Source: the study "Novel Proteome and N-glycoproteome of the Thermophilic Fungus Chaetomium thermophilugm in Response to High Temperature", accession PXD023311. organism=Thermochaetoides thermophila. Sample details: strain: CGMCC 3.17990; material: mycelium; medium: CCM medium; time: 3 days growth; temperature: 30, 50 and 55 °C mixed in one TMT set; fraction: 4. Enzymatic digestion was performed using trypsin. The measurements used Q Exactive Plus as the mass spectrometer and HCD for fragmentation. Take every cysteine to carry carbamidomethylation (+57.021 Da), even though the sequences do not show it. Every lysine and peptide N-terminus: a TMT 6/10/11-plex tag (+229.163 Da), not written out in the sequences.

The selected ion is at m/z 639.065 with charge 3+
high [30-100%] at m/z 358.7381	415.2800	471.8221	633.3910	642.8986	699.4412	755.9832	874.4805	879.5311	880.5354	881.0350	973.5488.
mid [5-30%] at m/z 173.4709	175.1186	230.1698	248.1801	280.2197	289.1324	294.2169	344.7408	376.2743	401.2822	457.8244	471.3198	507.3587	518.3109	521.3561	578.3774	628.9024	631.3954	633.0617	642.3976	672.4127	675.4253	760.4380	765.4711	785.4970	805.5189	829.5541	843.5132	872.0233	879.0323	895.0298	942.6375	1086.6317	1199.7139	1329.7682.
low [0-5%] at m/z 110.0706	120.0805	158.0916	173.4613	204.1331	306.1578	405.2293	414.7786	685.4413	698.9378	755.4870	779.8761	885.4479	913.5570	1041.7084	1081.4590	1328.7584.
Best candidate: KELIVNEILVMR
ID confidence: firm
Next best: none found
Modified residues: only the fixed ones
Chemical formula: C81[13C]8H157N19[15N]2O22S
Monoisotopic mass: 1914.1742 Da
Intensity explained: 60%
Protein match: non-specific serine/threonine protein kinase (CTHT_0023350, G0S4S4)
Residues: 607-618
Annotated peaks: 158.0916 (y1-NH3) | 175.1186 (y1) | 230.1698 (cleaved tag) | 289.1324 (y2-NH3) | 294.2169 (b1++) | 306.1578 (y2) | 358.7381 (b2++) | 405.2293 (y3) | 415.2800 (b3++) | 471.8221 (b4++) | 518.3109 (y4) | 521.3561 (b5++) | 578.3774 (b6++) | 631.3954 (y5) | 633.0617 (p-H2O+++) | 633.3910 (p-NH3+++) | 642.8986 (b7++) | 699.4412 (b8++) | 755.9832 (b9++) | 760.4380 (y6) | 805.5189 (b10++) | 829.5541 (b3) | 874.4805 (y7) | 942.6375 (b4) | 973.5488 (y8) | 1041.7084 (b5) | 1086.6317 (y9) | 1199.7139 (y10) | 1328.7584 (y11) | 1329.7682 (y11 13C)